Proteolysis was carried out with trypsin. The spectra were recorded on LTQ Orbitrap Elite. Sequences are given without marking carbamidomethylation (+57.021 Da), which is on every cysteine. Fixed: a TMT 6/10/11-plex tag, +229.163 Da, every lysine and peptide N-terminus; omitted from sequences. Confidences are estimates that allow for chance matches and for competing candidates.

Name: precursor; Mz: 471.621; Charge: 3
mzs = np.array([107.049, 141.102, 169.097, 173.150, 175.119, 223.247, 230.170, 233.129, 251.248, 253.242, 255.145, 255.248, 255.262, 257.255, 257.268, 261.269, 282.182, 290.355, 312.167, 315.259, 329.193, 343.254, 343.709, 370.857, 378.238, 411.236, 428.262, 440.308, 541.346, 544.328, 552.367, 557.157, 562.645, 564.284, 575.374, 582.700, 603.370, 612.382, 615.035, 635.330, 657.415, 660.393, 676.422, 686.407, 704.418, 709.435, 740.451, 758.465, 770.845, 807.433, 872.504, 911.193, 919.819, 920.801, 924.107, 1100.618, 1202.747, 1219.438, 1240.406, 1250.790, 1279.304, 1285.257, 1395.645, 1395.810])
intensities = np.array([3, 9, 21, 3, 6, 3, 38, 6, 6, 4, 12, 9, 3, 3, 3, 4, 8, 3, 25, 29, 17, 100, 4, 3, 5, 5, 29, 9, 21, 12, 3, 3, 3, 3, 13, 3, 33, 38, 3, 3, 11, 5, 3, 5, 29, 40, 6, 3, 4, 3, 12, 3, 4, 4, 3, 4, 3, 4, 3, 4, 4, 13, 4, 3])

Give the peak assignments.
175.119 y1 +R; 329.193 y3 +GP; 428.262 y4 +V; 541.346 y5 +I; 612.382 y6 +A; 709.435 y7 +P; 343.254 b1 +I; 440.308 b2 +P; 603.370 b3 +Y; 704.418 b4 +T; 872.504 b6 +PA; 255.145 y2-17; 312.167 y3-17; 411.236 y4-17; 686.407 b4-18; 315.259 a1; 575.374 a3; 676.422 a4; 141.102 int PA-28; 169.097 int PA; 282.182 int PAI; 230.170 whole tag

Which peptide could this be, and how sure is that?
IPYTPAIVGPR [secure, 99%]

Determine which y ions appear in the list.
y1, y3, y4, y5, y6 and y7.

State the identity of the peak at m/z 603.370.
m/z 603.370 is identified as b3, representing the first 3 residues (IPY), charge 1+.

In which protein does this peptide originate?
UDP-glucose 6-dehydrogenase (A0A3Q2DVF3), residues 473 to 483; number of other genes with the same peptide: 1.

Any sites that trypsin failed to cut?
No.